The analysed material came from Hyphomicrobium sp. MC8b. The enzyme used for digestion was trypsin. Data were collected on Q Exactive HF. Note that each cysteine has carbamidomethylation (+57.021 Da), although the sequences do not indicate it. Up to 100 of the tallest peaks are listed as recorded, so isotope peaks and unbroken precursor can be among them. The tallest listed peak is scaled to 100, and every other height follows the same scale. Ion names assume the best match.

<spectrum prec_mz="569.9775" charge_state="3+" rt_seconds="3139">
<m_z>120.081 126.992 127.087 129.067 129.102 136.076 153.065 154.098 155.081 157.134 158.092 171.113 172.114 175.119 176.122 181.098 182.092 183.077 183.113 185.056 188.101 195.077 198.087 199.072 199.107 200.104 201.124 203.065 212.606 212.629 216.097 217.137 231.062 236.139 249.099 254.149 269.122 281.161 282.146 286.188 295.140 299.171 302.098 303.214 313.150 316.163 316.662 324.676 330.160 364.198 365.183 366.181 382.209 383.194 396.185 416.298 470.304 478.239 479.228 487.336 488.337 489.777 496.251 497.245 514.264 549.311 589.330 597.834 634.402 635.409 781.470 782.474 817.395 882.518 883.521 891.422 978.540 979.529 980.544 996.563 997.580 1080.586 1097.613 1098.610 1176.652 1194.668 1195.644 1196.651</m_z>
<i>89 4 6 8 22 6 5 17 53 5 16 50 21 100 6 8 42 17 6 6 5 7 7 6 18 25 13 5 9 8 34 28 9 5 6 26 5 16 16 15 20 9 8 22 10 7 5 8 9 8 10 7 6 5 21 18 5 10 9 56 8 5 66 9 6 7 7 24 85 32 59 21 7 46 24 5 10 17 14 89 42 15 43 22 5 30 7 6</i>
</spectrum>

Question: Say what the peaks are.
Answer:
ion	m/z
y1+	175.119
y2+	303.214
y3+	416.298
y4+	487.336
y5+	634.402
y6+	781.470
y7+	882.518
y8+	996.563
y9+	1097.613
y9++	549.311
y10+	1194.668
y10++	597.834
b2+	200.104
b3+	299.171
b5+	514.264
y1-NH3+	158.092
y2-NH3+	286.188
y4-NH3+	470.304
y8-H2O+	978.540
y8-NH3+	979.529
y8-H2O++	489.777
y9-NH3+	1080.586
y10-H2O+	1176.652
y10-NH3++	589.330
b2-H2O+	182.092
b2-NH3+	183.077
b3-H2O+	281.161
b3-NH3+	282.146
b4-H2O+	382.209
b4-NH3+	383.194
b5-H2O+	496.251
internal AV	171.113
internal PT-H2O	181.098
internal VT-H2O	183.113
internal TN-CO	188.101
internal TN-H2O	198.087
internal PT	199.107
internal VT	201.124
internal TN	216.097
internal TNP-H2O	295.140
internal TNP	313.150
internal FFA	366.181
F immonium	120.081
y1+ 13C	176.122
y4+ 13C	488.337
y5+ 13C	635.409
y6+ 13C	782.474
y7+ 13C	883.521
y9+ 13C	1098.610

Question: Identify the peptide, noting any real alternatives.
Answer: QAVTNPTNTFFAIKR
Confidence in the match: 99%

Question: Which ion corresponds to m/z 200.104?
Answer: m/z 200.104 = b2+; the first 2 residues (QA), charge 1+.

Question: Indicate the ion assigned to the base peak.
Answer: m/z 175.119 = y1+; the last residue (R), charge 1+.

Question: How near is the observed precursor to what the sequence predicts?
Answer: The expected m/z is 569.9774, making the error +0.2 ppm.